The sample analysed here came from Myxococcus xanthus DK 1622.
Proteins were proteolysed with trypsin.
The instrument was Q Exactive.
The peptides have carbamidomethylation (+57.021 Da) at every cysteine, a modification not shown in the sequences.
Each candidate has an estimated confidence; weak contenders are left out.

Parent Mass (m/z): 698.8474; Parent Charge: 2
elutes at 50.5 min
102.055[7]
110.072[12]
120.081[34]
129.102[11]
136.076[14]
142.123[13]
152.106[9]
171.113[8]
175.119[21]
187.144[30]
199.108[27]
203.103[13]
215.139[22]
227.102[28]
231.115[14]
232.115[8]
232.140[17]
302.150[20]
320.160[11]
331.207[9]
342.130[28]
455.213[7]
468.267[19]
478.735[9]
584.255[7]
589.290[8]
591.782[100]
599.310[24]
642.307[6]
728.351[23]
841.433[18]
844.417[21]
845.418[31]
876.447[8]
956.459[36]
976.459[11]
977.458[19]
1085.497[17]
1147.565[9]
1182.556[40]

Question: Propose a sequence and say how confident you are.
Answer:
1) LTPEDLEMHVGR	99%

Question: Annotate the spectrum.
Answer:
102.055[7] imm E
110.072[12] imm H
120.081[34] none
129.102[11] none
136.076[14] none
142.123[13] none
152.106[9] none
171.113[8] int. TP-28
175.119[21] y1
187.144[30] a2
199.108[27] int. TP
203.103[13] none
215.139[22] b2
227.102[28] int. PE
231.115[14] none
232.115[8] none
232.140[17] y2
302.150[20] none
320.160[11] none
331.207[9] y3
342.130[28] int. PED
455.213[7] int. PEDL
468.267[19] y4
478.735[9] y8^2
584.255[7] int. PEDLE
589.290[8] none
591.782[100] y10^2
599.310[24] y5
642.307[6] y11^2
728.351[23] y6
841.433[18] y7
844.417[21] none
845.418[31] none
876.447[8] none
956.459[36] y8
976.459[11] none
977.458[19] none
1085.497[17] y9
1147.565[9] none
1182.556[40] y10